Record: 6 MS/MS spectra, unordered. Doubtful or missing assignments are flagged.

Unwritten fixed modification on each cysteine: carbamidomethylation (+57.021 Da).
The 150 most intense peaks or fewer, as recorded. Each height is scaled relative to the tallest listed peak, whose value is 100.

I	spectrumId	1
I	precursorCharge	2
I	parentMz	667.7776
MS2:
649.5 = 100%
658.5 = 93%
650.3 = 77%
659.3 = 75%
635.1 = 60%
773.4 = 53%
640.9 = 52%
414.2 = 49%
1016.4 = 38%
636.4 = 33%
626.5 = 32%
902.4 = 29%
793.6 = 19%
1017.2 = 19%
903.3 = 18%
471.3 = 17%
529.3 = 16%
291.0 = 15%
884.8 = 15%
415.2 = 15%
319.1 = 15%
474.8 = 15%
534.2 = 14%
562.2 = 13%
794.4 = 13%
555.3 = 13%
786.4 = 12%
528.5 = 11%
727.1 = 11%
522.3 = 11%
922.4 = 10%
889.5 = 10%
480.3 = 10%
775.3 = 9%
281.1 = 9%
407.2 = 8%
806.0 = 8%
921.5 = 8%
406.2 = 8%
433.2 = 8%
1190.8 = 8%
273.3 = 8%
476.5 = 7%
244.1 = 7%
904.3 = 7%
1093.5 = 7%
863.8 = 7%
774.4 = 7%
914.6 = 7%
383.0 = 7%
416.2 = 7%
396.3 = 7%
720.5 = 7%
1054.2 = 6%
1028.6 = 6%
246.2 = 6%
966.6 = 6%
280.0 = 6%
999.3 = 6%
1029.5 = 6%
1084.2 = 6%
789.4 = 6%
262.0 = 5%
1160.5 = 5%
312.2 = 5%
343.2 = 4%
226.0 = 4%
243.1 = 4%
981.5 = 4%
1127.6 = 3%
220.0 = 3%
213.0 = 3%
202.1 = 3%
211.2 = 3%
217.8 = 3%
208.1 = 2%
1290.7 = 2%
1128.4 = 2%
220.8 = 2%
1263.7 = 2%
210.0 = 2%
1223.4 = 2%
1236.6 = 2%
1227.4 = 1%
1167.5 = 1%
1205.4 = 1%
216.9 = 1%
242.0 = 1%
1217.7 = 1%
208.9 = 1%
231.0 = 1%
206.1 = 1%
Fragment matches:
  246.2 y2 +AR
  414.2 y4 +PA
  529.3 y5 +D
  773.4 y7 +DE
  902.4 y8 +E
  1016.4 y9 +N
  319.1 b2 +(+26)-EY
  433.2 b3 +N
  562.2 b4 +E
  1160.5 b10
  396.3 y4-H2O
  999.3 y9-NH3
  291.0 a2
  534.2 a4
  774.4 y7 M+1
  1017.2 y9 M+1
Candidate: (+26)-EYNEDEDPAAR (likely)

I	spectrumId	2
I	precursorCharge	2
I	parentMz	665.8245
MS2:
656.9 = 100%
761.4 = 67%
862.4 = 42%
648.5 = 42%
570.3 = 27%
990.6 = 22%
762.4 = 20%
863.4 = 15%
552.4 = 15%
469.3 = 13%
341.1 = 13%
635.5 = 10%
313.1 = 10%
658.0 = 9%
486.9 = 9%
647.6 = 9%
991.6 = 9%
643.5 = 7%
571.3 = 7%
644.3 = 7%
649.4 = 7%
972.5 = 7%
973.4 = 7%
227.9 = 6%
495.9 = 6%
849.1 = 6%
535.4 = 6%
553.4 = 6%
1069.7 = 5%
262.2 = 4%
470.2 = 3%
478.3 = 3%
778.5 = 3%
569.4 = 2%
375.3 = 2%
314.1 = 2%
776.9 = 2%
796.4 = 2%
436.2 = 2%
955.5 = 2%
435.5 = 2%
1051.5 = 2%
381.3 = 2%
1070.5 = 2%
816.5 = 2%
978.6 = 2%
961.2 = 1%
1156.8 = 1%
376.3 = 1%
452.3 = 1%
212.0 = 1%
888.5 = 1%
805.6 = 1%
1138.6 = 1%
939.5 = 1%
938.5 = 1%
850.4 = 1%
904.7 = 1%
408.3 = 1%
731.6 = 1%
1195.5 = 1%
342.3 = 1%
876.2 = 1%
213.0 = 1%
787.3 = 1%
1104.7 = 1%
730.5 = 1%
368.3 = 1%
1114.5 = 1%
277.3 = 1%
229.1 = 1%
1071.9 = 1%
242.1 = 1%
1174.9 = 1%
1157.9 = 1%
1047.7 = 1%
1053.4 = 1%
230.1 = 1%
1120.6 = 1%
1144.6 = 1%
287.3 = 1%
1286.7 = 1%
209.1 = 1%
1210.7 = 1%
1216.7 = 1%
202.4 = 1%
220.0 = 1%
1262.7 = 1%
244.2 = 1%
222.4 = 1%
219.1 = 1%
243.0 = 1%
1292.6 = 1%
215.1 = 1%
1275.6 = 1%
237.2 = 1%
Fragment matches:
  262.2 y2 +SR
  535.4 y4 +CL
  761.4 y6 +PE
  862.4 y7 +T
  990.6 y8 +Q
  495.9 y8++
  341.1 b4
  469.3 b5 +Q
  570.3 b6 +T
  1069.7 b10
  972.5 y8-H2O
  486.9 y8-H2O++
  778.5 b8-H2O
  313.1 a4
  552.4 y9++ or b6-H2O
  656.9 parent-H2O++
  470.2 b5 M+1
  571.3 b6 M+1
  762.4 y6 M+1
  863.4 y7 M+1
  991.6 y8 M+1
  1070.5 b10 M+1
Candidate: (+26)-SGGLQTPECLSR (very likely)
Mods: an acetaldehyde adduct on the N-terminus; Theoretical neutral mass: 1329.6347 Da; Matched intensity: 70%; Source protein: Forkhead box protein K1 (FOXK1, P85037)

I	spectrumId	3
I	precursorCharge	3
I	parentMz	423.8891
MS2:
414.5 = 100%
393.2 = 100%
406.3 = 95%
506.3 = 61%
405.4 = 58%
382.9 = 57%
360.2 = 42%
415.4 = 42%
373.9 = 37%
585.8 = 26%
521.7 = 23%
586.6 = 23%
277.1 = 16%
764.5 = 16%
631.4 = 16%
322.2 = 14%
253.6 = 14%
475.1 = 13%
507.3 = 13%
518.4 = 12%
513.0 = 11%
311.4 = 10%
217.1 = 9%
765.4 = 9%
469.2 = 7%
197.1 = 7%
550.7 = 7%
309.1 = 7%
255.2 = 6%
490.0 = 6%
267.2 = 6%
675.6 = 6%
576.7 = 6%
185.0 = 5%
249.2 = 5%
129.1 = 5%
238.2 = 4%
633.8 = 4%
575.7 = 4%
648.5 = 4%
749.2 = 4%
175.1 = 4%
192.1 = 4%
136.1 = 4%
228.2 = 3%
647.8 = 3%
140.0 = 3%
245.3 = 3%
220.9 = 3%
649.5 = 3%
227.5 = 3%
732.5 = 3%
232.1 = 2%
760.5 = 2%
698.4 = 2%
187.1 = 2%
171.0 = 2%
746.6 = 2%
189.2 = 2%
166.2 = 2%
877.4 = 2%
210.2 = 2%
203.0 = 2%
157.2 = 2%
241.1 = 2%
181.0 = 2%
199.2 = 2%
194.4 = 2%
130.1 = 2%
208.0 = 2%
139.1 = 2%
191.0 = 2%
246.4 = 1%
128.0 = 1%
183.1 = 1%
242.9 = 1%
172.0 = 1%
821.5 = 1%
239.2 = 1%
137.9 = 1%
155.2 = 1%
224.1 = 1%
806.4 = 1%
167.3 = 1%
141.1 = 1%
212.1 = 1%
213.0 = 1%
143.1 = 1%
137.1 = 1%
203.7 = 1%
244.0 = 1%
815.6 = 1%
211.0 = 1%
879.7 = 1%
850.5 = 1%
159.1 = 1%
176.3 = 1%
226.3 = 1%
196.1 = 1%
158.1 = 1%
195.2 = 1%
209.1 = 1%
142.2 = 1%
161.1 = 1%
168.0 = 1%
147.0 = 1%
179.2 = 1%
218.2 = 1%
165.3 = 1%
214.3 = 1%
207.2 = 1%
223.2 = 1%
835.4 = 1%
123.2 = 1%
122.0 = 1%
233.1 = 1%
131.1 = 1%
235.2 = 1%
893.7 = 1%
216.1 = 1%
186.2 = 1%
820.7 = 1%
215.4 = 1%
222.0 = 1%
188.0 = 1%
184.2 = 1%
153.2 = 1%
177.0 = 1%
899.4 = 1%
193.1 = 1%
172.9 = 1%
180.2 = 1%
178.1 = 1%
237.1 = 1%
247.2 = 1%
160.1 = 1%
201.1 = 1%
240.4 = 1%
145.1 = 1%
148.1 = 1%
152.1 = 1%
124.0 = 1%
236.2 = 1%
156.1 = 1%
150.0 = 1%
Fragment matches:
  175.1 y1 +R
  322.2 y2 +M(ox)
  393.2 y3 +A
  506.3 y4 +L
  253.6 y4++
  521.7 y8++
  585.8 y9++ +K
  228.2 b2 +VK
  311.4 b5++ +YET
  764.5 b6 +E(me)
  382.9 b6++
  877.4 b7 +L
  475.1 b8++ +A
  631.4 y5-H2O
  513.0 y8-H2O++
  373.9 b6-H2O++
  136.1 immonium Y
  507.3 y4 M+1
  765.4 b6 M+1
Candidate: VKYETE(me)LAM(ox)R (very likely); alternatively VKYE(me)TELAM(ox)R (long shot)
Mods: methylation on E6 and oxidation on M9; Elemental formula: C55H92N14O18S; Theoretical neutral mass: 1268.6435 Da; Matched intensity: 42%; Source protein: Keratin, type I cytoskeletal 18 (KRT18, P05783)

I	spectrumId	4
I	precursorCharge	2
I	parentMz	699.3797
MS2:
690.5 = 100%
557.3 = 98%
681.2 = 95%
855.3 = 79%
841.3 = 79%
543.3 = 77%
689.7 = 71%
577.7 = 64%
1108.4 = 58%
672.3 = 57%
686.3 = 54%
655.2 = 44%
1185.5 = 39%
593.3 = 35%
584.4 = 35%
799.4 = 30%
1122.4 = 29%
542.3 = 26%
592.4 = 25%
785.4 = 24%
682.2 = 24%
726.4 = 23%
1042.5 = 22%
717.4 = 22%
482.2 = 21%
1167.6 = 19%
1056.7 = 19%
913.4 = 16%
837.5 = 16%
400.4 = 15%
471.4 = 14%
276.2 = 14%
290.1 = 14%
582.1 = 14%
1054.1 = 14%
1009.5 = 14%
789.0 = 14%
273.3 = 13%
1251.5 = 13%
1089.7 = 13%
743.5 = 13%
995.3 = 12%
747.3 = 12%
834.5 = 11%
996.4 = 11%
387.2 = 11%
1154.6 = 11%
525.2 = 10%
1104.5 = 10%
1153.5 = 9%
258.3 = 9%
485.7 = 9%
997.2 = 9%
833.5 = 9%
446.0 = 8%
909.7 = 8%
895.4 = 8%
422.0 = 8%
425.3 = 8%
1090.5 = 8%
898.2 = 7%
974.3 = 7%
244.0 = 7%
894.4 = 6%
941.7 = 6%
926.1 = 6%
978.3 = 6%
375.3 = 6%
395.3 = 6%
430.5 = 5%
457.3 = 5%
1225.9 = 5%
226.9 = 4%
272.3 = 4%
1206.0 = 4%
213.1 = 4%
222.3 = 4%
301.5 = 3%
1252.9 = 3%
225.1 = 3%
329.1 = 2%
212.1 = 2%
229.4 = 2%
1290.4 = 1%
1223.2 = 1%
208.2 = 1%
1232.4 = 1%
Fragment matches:
  276.2 y2 +EK
  375.3 y3 +V
  446.0 y4 +A
  543.3 y5 +P
  672.3 y6 +E
  785.4 y7 +L
  913.4 y8 +Q
  1042.5 y9 +E
  1185.5 y10 +E(me)
  593.3 y10++
  213.1 b2 +VI
  726.4 b6
  855.3 b7 +E
  1122.4 b10 +PAV
  1251.5 b11 +E
  525.2 y5-H2O
  895.4 y8-H2O
  1167.6 y10-H2O
  837.5 b7-H2O
  1104.5 b10-H2O
  690.5 parent-H2O++
Candidate: VIE(me)EQLEPAVEK (toss-up); alternatively VIEE(me)QLEPAVEK (toss-up)
Source protein: Leucine-rich PPR motif-containing protein, mitochondrial (LRPPRC, P42704)

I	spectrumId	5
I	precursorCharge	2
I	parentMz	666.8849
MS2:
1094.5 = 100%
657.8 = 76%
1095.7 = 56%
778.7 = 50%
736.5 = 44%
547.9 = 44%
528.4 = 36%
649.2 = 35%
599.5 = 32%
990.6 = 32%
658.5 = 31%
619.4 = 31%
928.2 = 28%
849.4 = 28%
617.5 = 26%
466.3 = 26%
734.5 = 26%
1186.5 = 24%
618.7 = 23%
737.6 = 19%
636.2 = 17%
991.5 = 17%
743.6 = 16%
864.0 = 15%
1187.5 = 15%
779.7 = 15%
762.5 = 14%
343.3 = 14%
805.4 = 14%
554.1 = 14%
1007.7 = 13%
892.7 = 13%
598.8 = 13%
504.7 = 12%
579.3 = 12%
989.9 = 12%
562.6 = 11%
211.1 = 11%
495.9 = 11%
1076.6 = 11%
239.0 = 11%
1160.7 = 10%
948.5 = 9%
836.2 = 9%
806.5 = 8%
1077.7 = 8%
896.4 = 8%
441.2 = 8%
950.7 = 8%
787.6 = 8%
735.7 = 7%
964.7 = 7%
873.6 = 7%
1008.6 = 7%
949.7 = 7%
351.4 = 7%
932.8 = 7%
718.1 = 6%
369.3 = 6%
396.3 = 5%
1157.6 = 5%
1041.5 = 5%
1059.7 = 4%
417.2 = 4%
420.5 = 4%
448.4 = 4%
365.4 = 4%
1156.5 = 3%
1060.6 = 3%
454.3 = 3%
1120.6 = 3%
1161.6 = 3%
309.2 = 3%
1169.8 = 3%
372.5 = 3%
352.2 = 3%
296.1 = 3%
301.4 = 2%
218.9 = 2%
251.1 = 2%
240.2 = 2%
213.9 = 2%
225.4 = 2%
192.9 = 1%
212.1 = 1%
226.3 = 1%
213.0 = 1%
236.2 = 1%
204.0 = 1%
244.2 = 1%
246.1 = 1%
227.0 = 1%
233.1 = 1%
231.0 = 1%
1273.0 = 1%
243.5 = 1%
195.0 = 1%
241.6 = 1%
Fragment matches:
  343.3 y3 +PVK
  528.4 y5 +GQ
  599.5 y6 +A
  736.5 y7 +H
  849.4 y8 +I
  950.7 y9 +T
  1007.7 y10 +G
  504.7 y10++
  1094.5 y11 +S
  547.9 y11++
  239.0 b2 +(+26)-VL
  734.5 b7
  805.4 b8 +A
  990.6 b10 +GQ
  1186.5 b12 +PV
  454.3 y4-NH3
  932.8 y9-H2O
  1076.6 y11-H2O
  365.4 b4-H2O
  466.3 b5-H2O
  579.3 b6-H2O
  787.6 b8-H2O
  1169.8 b12-NH3
  211.1 a2
  1059.7 a11
  657.8 parent-H2O++
  735.7 b7 M+1
  737.6 y7 M+1
  806.5 b8 M+1
  991.5 b10 M+1
  1008.6 y10 M+1
  1077.7 y11-H2O M+1
  1095.7 y11 M+1
  1187.5 b12 M+1
Candidate: (+26)-VLSGTIHAGQPVK (long shot)

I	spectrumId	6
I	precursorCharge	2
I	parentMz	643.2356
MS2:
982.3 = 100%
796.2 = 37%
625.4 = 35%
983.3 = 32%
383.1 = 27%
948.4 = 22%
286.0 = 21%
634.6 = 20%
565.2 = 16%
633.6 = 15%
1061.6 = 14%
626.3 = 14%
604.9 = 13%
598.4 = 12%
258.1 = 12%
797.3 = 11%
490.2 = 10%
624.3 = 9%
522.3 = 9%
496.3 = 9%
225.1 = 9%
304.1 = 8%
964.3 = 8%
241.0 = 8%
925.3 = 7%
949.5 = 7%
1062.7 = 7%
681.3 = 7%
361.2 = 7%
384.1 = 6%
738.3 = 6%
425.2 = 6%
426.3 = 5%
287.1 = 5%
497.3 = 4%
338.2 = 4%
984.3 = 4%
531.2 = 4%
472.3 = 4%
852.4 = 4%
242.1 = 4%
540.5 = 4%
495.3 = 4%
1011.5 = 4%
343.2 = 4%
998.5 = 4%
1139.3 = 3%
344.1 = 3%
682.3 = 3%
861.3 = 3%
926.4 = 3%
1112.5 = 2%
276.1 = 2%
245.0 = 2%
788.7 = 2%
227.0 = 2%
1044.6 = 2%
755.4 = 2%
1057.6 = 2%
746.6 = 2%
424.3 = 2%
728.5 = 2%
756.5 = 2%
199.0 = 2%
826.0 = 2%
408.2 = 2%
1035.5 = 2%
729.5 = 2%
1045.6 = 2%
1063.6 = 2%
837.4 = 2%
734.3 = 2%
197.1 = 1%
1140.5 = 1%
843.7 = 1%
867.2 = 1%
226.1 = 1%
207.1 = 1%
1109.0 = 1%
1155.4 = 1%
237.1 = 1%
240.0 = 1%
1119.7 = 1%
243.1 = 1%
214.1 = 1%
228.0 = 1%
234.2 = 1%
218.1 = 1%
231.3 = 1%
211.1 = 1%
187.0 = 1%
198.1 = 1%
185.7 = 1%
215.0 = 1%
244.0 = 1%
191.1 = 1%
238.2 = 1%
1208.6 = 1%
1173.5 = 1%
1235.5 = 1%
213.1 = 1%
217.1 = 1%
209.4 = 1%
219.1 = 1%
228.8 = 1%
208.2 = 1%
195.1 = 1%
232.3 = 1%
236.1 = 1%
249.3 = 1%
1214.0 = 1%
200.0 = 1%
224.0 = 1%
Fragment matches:
  681.3 y5
  796.2 y6 +D
  925.3 y7 +E
  982.3 y8 +G
  565.2 y9++ +F
  361.2 b3 +(ac)-NFG
  490.2 b4 +E
  286.0 b2-H2O
  343.2 b3-H2O
  472.3 b4-H2O
  276.1 a2
  304.1 b2 or y2
  964.3 y8-H2O or b8-H2O
  682.3 y5 M+1
  797.3 y6 M+1
  926.4 y7 M+1
  983.3 y8 M+1
Candidate: (ac)-NFGEDM(ox)DDER (very likely)
Mods: acetylation on the N-terminus and oxidation on M6; Elemental formula: C50H72N14O24S; Theoretical neutral mass: 1284.4565 Da; Matched intensity: 42%

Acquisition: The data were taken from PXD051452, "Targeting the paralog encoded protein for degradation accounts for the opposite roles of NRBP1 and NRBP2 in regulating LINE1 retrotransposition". Material from Homo sapiens was analysed. The study asks how the paralogous pseudokinases NRBP1 and NRBP2 regulate LINE1 retrotransposition. Endogenous NRBP1/2 was immunoprecipitated from MCF-7 cells with an antibody recognising both proteins and compared with a normal rabbit IgG control, in three replicates, to define the interactome. CHAPS lysis, anti-NRBP1/2 or IgG immunoprecipitation on Protein G Dynabeads, 4–12% Bis-Tris gel, in-gel trypsin digestion; nanoLC C18 on LTQ Orbitrap XL (TOP5) or Orbitrap Elite (TOP25), data-dependent acquisition. Cleaved with trypsin. Expect fragment mass errors of up to 0.5 m/z.